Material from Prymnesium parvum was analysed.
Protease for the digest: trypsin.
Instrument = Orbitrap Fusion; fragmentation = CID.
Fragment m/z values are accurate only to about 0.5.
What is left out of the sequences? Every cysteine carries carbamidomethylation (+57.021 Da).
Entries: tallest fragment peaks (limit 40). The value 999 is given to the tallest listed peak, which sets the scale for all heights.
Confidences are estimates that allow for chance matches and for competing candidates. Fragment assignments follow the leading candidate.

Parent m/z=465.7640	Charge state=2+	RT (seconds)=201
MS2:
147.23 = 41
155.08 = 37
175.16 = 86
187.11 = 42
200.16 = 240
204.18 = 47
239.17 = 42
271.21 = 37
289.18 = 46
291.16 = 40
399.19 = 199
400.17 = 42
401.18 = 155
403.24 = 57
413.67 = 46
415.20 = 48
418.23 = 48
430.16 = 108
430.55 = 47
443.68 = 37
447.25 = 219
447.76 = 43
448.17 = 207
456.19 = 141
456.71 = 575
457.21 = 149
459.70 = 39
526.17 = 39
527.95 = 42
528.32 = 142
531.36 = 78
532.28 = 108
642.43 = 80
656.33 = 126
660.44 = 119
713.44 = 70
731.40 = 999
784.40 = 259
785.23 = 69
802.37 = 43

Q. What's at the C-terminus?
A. Lysine (K)

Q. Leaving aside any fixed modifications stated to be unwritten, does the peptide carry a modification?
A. No reportable modification.

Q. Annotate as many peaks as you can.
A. 147.23 y(1) | 289.18 y(3) | 418.23 y(4) | 531.36 y(5) | 660.44 y(6) | 731.40 y(7) | 430.16 y(8)^2 | 200.16 b(2) | 642.43 b(6) | 784.40 b(8) | 401.18 y(4)-17 | 456.71 precursor-18^2 | 785.23 b(8) isotope

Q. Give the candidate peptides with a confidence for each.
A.
1. AKAELEAAK | fairly high

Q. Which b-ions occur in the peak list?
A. b2, b6 and b8.

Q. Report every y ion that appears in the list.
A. y1, y3, y4, y5, y6, y7 and y8.

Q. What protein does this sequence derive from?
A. Proteophosphoglycan ppg4 (AB1Y20_007411, A0AB34IXG4), residues 454 to 462.

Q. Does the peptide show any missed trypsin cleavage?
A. Count: 1. Location: after K2.